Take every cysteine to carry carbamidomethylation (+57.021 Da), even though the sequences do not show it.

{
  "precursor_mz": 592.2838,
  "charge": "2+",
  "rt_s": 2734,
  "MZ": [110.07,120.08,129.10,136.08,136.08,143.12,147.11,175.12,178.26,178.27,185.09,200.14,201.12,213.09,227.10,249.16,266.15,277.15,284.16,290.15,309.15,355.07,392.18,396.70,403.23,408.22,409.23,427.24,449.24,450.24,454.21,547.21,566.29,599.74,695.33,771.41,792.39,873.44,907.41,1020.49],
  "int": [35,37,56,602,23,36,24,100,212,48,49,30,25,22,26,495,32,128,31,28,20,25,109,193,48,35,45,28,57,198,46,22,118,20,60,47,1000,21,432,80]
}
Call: YLDPEYIDR [near certain, 99%]
Elemental formula: C54H78N12O18 | Backbone bonds with an ion: 8 of 8 | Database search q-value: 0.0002 | Observed mass: 1182.553 Da
Annotation: 175.12 -> y1 | 290.15 -> y2 | 403.23 -> y3 | 566.29 -> y4 | 695.33 -> y5 | 792.39 -> y6 | 396.70 -> y6²⁺ | 907.41 -> y7 | 454.21 -> y7²⁺ | 1020.49 -> y8 | 277.15 -> b2 | 392.18 -> b3 | 249.16 -> a2 | 185.09 -> int. DP-CO | 213.09 -> int. DP | 227.10 -> int. PE | 136.08 -> imm. Y

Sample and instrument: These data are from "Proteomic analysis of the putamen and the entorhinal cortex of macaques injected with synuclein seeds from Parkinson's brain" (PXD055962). Sample conditions: organism: Papio (baboon). Proteins were subjected to digestion with trypsin. How were the spectra acquired? On Orbitrap Fusion Lumos, using HCD.